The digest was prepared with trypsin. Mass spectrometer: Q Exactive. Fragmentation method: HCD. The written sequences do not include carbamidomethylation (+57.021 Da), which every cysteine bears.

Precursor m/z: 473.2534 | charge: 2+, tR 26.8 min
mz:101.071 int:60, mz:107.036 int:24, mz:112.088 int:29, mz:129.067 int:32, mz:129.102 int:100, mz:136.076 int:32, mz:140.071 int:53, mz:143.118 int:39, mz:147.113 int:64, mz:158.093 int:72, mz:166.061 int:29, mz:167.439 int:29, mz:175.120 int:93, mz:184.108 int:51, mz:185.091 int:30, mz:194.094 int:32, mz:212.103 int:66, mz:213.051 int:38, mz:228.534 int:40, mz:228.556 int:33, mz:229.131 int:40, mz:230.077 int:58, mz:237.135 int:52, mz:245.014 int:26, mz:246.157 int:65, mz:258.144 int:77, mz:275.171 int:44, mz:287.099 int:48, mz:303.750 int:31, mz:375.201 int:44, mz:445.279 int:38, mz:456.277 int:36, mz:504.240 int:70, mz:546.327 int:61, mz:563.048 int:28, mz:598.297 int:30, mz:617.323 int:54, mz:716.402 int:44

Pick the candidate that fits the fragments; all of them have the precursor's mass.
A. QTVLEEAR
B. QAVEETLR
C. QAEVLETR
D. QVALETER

QTVLEEAR, choice A. b and y ions that find a matching peak: 6 for A, 1 for B, 1 for C and 1 for D.

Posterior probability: 0.98
Matched peaks:
  101.071 a1+
  112.088 imm. R-NH3
  158.093 y1-NH3+
  175.120 y1+
  212.103 b2-H2O+
  229.131 y2-NH3+
  246.157 y2+
  375.201 y3+
  504.240 y4+
  617.323 y5+
  716.402 y6+